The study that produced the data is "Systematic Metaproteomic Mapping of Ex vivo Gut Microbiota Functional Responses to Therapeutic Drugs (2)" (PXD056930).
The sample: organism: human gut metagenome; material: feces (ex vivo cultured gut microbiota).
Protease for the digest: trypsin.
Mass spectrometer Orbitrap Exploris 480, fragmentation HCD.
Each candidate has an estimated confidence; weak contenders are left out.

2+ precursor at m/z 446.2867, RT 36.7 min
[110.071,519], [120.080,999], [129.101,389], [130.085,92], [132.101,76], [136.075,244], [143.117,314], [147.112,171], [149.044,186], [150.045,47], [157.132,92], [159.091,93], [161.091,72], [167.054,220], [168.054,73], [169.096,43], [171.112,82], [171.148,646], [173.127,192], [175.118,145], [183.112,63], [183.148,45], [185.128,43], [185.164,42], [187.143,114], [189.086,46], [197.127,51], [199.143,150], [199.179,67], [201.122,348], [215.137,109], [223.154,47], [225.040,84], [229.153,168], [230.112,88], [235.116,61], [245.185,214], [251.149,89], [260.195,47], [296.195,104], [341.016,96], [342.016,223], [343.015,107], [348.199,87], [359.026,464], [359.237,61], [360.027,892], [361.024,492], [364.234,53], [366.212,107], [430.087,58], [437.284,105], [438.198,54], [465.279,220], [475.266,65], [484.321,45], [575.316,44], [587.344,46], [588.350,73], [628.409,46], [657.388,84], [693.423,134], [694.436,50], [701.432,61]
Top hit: VVTLIHPI, outside chance, 30%; else other, favoured, 70%
Observed mass: 890.559 Da
Matched peaks: immonium H at 110.071; y1 at 132.101; a2 at 171.148; b2 at 199.143; y2 at 229.153; y3-H2O at 348.199; y3 at 366.212; precursor-H2O++ at 437.284; y6 at 693.423